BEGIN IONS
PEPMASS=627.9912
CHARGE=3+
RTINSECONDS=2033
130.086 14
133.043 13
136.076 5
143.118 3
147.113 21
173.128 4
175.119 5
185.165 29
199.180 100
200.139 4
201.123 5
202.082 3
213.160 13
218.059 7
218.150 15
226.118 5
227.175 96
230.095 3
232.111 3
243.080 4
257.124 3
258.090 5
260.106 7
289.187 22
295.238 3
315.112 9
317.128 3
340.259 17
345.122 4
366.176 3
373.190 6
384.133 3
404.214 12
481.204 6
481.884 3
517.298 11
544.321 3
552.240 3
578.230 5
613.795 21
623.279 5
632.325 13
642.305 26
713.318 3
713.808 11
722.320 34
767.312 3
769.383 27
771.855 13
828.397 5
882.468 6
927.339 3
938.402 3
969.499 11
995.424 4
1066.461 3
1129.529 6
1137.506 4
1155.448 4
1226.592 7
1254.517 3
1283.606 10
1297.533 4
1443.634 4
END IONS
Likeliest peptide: LLIVC(+57.02)GPC(+57.02)SIHDIDAAK (firm)
Modified residues: carbamidomethylation on C5 and carbamidomethylation on C8; Elemental formula: C81H136N22O25S2; Calculated monoisotopic mass: 1880.9488 Da; Matched intensity: 88%; Bond coverage: 15 of 16; Taxon: Aliivibrio salmonicida; Neutral mass: 1880.952 Da; Residues the ladder does not order: none
Labelled peaks:
- y1-NH3, 130.086
- imm C(cam), 133.043
- y1, 147.113
- int(IV-CO), 185.165
- a2, 199.180
- y2-H2O, 200.139
- y2-NH3, 201.123
- int(IV), 213.160
- int(C(+57.02)G), 218.059
- y2, 218.150
- b2, 227.175
- int(PC(+57.02)-CO), 230.095
- int(VC(+57.02)-CO), 232.111
- int(PC(+57.02)), 258.090
- int(VC(+57.02)), 260.106
- y3, 289.187
- int(C(+57.02)GP), 315.112
- int(VC(+57.02)G), 317.128
- b3, 340.259
- int(PC(+57.02)S), 345.122
- int(IHD), 366.176
- int(IVC(+57.02)), 373.190
- y4, 404.214
- int(HDID), 481.204
- y5, 517.298
- y11++, 613.795
- y6, 632.325
- y12++, 642.305
- y13-H2O++, 713.318
- y13-NH3++, 713.808
- y13++, 722.320
- y7, 769.383
- y14++, 771.855
- y15++, 828.397
- y8, 882.468
- y9, 969.499
- y10, 1129.529
- y11, 1226.592
- y12, 1283.606
- y13, 1443.634

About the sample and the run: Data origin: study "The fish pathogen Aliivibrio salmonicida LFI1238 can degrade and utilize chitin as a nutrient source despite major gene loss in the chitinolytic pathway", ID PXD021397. Organism of origin: Aliivibrio salmonicida LFI1238. Sample conditions: strain: LFI1238; medium: minimal medium with 1% beta-chitin as sole carbon source; time: mid-exponential phase. The protease here was trypsin. Which instrument and fragmentation? Q Exactive and HCD.